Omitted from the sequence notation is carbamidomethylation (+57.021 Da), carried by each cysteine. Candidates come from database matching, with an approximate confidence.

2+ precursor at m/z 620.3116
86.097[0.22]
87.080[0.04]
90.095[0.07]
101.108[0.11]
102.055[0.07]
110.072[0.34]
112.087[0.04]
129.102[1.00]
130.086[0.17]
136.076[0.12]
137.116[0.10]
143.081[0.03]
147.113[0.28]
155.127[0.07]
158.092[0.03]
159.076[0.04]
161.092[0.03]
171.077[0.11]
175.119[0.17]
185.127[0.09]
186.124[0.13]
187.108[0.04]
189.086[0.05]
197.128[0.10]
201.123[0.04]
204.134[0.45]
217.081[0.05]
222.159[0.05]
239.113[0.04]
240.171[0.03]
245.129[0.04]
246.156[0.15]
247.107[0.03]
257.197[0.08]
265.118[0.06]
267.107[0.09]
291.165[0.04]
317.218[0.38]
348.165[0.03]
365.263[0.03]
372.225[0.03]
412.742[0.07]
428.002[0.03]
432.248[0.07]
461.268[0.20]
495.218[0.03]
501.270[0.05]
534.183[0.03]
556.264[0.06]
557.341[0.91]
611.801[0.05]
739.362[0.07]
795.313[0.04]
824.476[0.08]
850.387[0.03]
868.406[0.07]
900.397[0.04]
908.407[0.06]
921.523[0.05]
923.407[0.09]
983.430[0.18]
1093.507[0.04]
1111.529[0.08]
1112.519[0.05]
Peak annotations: 147.113 is y(1) +K; 204.134 is y(2) +G; 317.218 is y(3) +L; 432.248 is y(4) +D; 739.362 is y(7) +GSY; 868.406 is y(8) +E; 983.430 is y(9) +D; 1111.529 is y(10) +K; 556.264 is y(10)^2+; 257.197 is b(2) +KK; 372.225 is b(3) +D; 501.270 is b(4) +E; 923.407 is b(8); 1093.507 is b(10) +LG; 129.102 is y(1)-H2O; 130.086 is y(1)-NH3; 186.124 is y(2)-H2O; 187.108 is y(2)-NH3; 850.387 is y(8)-H2O; 240.171 is b(2)-NH3; 101.108 is a(1); 611.801 is precursor-NH3^2+; 86.097 is Imm-L/I; 102.055 is Imm-E; 136.076 is Imm-Y
Assignment: KKDEGSYDLGK
Confidence in the match: high
Mods: none; Theoretical neutral mass: 1238.6143 Da; Bonds covered: 8 of 10; Measured neutral mass: 1238.609 Da

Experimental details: The sample was obtained from Homo sapiens. Recorded for this sample: material: eutopic endometrial stromal cells; method: SILAC spike-in standard, Q Exactive LC-MS/MS. Proteins were cut into peptides with trypsin. The data were collected using HCD fragmentation.